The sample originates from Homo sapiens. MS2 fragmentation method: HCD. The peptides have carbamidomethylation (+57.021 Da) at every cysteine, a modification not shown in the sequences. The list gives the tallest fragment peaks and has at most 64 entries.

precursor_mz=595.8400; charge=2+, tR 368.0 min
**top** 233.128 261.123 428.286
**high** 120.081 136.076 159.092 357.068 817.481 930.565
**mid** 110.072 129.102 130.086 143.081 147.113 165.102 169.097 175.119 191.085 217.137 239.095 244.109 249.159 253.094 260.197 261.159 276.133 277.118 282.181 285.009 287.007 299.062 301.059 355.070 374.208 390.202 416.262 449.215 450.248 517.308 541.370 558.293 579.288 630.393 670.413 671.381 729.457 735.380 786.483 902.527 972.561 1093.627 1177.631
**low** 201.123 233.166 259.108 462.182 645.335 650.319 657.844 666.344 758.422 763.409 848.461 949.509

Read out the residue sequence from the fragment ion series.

The precursor, m/z 595.8400 with charge state 2+, has neutral mass 1189.665 Da.

Series: y; read from: C-terminus; start: water plus a proton (19.018):
y1 147.113: +128.095 = K
y2 260.197: +113.084 = L/I
y4 428.286: +168.089 = possibly A + P
y5 541.370: +113.084 = L/I
y6 670.413: +129.043 = E
y7 817.481: +147.068 = F
y8 930.565: +113.084 = L/I
y9 1093.627: +163.062 = Y
From the last y ion to the whole peptide (MH+): 97.05 = P

b series (read from the N-terminus; start 1.007, a proton):
b2 261.123: +260.116 = possibly L/I + M(+15.99), or P + Y
b3 374.208: +113.085 = L/I
b5 650.319: +276.111 = possibly E + F
b6 763.409: +113.090 = L/I

The steps fix PYLFEL[168.089]LK, where a mass stands for residues that they leave open. L is written for L/I.

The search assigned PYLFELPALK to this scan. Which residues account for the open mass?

PA accounts for the 168.089 gap (calc. 168.090).
Its calculated mass is 1189.675 Da, and the precursor gives 1189.665.

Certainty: strong
Labelled peaks:
m/z 147.11: y1
m/z 260.20: y2
m/z 428.29: y4
m/z 541.37: y5
m/z 670.41: y6
m/z 817.48: y7
m/z 930.57: y8
m/z 1093.63: y9
m/z 261.12: b2
m/z 374.21: b3
m/z 650.32: b5
m/z 763.41: b6
m/z 129.10: y1-H2O
m/z 130.09: y1-NH3
m/z 233.13: a2
m/z 169.10: int PA
m/z 233.17: int LF-CO
m/z 259.11: int FE-H2O
m/z 261.16: int LF
m/z 277.12: int FE
m/z 282.18: int LPA
m/z 390.20: int LFE
m/z 120.08: imm F
m/z 136.08: imm Y